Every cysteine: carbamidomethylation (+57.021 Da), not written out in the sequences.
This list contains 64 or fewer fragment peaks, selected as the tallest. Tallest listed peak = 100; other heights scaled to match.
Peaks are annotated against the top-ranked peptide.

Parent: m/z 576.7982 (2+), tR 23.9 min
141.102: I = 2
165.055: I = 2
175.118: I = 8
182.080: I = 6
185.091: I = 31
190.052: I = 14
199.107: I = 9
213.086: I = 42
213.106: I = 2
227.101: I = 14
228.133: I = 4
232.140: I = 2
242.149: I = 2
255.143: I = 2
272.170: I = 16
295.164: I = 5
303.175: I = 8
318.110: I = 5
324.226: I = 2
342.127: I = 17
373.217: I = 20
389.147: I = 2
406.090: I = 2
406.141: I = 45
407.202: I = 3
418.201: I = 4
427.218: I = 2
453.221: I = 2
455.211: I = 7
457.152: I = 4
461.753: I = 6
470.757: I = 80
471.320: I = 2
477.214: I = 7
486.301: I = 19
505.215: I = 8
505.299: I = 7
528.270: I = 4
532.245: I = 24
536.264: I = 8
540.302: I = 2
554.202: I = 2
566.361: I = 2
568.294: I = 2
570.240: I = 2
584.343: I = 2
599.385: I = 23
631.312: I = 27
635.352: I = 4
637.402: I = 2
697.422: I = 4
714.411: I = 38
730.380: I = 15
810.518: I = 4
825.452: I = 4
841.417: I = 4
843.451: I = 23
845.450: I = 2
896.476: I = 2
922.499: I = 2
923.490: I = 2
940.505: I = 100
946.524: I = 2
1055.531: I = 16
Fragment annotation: 175.118 = y1, 272.170 = y2, 373.217 = y3, 486.301 = y4, 599.385 = y5, 714.411 = y6, 843.451 = y7, 940.505 = y8, 470.757 = y8²⁺, 1055.531 = y9, 528.270 = y9²⁺, 213.086 = b2, 554.202 = b5, 255.143 = y2-NH3, 922.499 = y8-H2O, 461.753 = y8-H2O²⁺, 185.091 = a2, 199.107 = internal-TP, 227.101 = internal-PE, 342.127 = internal-DPE, 455.211 = internal-PEDL, 457.152 = internal-DPED, 568.294 = internal-PEDLL
Peptide call: PDPEDLLTPR
Estimated confidence: confident
Calculated monoisotopic mass: 1151.5823 Da; Mass error: -0.4 ppm; Share of listed intensity explained: 66%; Backbone bonds with an ion: 9 of 9; Source protein: Large ribosomal subunit protein mL64 (GADD45GIP1, Q8TAE8); Location: 40-49

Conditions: Organism(s): Homo sapiens. Conditions of this sample: run type: fraction series; strain: Jurkat; material: cell lysate; extract: ubiquitinated peptides (COFRADIC enrichment); method: Q Exactive. Tandem mass spectra were obtained by HCD.